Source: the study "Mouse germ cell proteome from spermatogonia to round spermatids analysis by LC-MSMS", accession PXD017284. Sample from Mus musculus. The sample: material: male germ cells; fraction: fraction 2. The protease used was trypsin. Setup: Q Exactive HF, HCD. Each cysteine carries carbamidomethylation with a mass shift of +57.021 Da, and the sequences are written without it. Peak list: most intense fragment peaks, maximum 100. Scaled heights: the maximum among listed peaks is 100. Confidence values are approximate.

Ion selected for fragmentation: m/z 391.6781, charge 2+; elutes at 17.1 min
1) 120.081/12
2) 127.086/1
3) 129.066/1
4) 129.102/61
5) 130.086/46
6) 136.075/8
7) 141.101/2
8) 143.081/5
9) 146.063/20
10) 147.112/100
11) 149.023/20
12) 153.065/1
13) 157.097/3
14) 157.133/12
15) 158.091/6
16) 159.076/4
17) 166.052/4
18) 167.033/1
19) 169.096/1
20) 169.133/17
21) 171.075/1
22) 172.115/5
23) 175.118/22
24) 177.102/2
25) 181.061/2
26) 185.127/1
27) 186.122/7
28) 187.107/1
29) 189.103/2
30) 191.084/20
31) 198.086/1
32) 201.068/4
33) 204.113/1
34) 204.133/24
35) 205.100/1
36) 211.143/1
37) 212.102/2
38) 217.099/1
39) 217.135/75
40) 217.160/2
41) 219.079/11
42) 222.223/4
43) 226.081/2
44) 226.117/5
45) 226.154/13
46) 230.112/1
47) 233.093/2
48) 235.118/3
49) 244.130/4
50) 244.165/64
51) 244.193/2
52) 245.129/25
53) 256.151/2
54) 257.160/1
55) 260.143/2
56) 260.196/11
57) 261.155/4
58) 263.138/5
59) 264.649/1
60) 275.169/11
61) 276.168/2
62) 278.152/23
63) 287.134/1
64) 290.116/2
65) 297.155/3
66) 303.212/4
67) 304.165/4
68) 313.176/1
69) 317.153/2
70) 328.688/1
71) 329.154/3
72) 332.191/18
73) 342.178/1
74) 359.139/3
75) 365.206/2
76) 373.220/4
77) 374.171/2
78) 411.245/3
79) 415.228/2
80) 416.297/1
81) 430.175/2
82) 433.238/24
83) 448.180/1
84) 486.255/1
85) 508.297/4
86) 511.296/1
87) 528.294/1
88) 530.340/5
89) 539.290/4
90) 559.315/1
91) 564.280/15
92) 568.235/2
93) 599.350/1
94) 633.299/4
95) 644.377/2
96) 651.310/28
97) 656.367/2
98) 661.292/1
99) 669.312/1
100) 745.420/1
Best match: MSMTGAGK
Reliability: confident, 99%
Chemical formula: C30H55N9O11S2
Calculated mass: 781.3462 Da
Precursor mass error: -5.9 ppm
Matched intensity: 45%
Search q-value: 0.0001
Protein's organism: Mus musculus
Assigned peaks: 129.10 y1-18 | 130.09 y1-17 | 147.11 y1 | 186.12 y2-18 | 187.11 y2-17 | 191.08 a2 | 201.07 b2-18 | 204.13 y2 | 212.10 internal TGA-18 | 219.08 b2 | 230.11 internal TGA | 257.16 y3-18 | 275.17 y3 | 287.13 internal TGAG | 290.12 internal MTG | 317.15 y7-18^2 | 332.19 y4 | 415.23 y5-18 | 433.24 y5 | 564.28 y6 | 633.30 y7-18 | 651.31 y7